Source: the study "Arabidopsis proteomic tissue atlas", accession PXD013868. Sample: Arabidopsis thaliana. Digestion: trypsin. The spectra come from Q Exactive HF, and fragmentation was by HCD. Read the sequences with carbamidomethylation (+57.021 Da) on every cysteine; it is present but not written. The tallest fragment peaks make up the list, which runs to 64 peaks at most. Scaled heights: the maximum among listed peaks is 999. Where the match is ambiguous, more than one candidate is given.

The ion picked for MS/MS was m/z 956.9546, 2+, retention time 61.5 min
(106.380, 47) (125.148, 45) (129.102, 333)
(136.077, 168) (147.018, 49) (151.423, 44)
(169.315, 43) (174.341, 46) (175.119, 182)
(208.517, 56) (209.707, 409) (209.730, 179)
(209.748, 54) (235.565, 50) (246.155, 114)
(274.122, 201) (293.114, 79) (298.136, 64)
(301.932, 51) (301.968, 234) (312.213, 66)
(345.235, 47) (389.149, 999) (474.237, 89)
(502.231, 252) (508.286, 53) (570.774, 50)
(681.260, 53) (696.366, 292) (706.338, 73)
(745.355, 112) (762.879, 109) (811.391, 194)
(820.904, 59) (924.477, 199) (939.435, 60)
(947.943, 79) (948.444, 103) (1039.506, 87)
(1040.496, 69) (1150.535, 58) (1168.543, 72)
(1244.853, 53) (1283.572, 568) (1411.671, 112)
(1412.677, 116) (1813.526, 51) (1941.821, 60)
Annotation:
175.119  y1 +R
246.155  y2 +A
508.286  y4 +YV
696.366  y6 +ST
811.391  y7 +D
924.477  y8 +L
1039.506  y9 +D
1168.543  y10 +E
1283.572  y11 +D
1411.671  y12 +K
706.338  y12(2+)
762.879  y13(2+) +L
274.122  b2 +LC
389.149  b3 +D
502.231  b4 +L
745.355  b6 +KD
1150.535  y10-18
474.237  a4
947.943  prec-18(2+)
948.444  prec-17(2+)
136.077  Y immonium
1412.677  y12 isotope
Call: LCDLKDEDLDSTYVAR (99%)
Mods: only the fixed ones
Chemical formula: C80H129N21O31S
Calculated mass: 1911.8884 Da
Precursor error: +3.3 ppm
Bonds covered: 12 of 15
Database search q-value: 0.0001
Observed mass: 1911.895 Da
Stretches of unproven order: L1-C2, S11-T12, Y13-V14